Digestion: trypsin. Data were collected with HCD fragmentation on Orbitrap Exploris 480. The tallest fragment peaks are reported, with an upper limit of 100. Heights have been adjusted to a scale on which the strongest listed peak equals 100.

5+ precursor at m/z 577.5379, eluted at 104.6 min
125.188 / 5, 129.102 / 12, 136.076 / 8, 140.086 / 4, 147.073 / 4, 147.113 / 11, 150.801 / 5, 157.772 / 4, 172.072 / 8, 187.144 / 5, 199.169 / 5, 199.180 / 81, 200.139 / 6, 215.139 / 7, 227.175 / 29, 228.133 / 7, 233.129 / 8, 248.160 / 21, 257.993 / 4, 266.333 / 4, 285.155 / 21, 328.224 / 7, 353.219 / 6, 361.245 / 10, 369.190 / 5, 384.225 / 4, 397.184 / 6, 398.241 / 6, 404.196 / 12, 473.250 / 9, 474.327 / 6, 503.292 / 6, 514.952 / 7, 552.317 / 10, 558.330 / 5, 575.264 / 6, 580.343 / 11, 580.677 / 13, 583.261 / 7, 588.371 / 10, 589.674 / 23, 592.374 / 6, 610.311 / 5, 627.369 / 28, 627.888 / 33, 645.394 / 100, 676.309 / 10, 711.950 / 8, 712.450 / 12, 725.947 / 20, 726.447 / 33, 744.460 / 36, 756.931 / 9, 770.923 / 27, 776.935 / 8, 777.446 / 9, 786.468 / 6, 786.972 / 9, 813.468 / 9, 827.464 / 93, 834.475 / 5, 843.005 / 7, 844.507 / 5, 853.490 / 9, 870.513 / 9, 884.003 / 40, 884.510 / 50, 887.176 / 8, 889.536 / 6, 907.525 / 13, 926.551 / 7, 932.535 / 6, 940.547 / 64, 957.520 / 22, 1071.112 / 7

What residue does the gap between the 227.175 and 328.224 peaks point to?
The observed gap, 101.049, agrees with the residue mass of threonine (T), 101.048.

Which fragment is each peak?
147.113: y(1) +K; 248.160: y(2) +T; 361.245: y(3) +I; 474.327: y(4) +L; 588.371: y(5) +N; 645.394: y(6) +G; 744.460: y(7) +V; 907.525: y(8) +Y; 786.468: y(15)++; 843.005: y(16)++ +L; 227.175: b(2) +LI; 328.224: b(3) +T; 834.475: b(15)++; 884.003: b(16)++ +V; 589.674: b(16)+++; 940.547: b(17)++ +L; 627.369: b(17)+++; 129.102: y(1)-H2O; 726.447: y(7)-H2O; 199.180: a(2); 172.072: GN internal; 187.144: IT-CO internal; 200.139: NL-CO internal; 215.139: IT internal; 228.133: NL internal; 285.155: GNL internal; 384.225: VGNL internal; 397.184: TSAH internal; 398.241: GNLI internal; 136.076: imm. Y; 786.972: y(15)++ 13C; 884.510: b(16)++ 13C

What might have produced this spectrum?
1. LITSAHWKVYLAARGVLPYVGNLITK [secure]